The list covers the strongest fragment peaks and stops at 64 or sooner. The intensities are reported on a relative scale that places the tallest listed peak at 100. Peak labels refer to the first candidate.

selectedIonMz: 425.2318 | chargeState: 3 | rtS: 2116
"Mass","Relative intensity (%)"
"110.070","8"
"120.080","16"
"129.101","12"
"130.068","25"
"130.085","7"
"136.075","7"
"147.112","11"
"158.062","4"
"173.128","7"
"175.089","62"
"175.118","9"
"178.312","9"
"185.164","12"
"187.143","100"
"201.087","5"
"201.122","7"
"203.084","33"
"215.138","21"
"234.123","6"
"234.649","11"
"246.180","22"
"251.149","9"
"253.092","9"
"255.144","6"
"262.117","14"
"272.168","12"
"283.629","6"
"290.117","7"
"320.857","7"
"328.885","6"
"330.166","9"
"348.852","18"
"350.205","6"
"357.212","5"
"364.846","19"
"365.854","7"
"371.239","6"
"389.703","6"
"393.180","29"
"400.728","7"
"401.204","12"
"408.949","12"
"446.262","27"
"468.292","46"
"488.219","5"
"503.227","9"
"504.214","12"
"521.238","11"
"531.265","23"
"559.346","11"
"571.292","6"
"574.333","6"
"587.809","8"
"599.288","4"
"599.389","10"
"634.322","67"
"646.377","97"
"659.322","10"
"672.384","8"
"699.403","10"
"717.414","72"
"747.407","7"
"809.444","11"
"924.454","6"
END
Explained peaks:
468.292  y4
531.265  y9(2+)
120.080  immonium F
272.168  y2
185.164  a2
234.649  y4(2+)
809.444  y7
659.322  b6
175.118  y1
330.166  b6(2+)
672.384  y6
110.070  immonium H
587.809  y10(2+)
371.239  y3
924.454  y8
255.144  y2-17
Top hit: VLHDHGFPVPR [near certain]
Mods: none
Precursor mass error: +0.7 ppm
Share of listed intensity explained: 19%
Bond coverage: 10 of 10
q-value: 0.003
Measured neutral mass: 1272.674 Da

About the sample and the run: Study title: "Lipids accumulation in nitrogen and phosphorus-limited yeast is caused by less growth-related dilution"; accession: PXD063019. Species in the dataset: Yarrowia lipolytica and Rhodotorula toruloides. Sample conditions: strain: IFO0880; material: cells; method: label-free data-dependent acquisition, Orbitrap Fusion Lumos. Protease used: trypsin. Ions fragmented via HCD.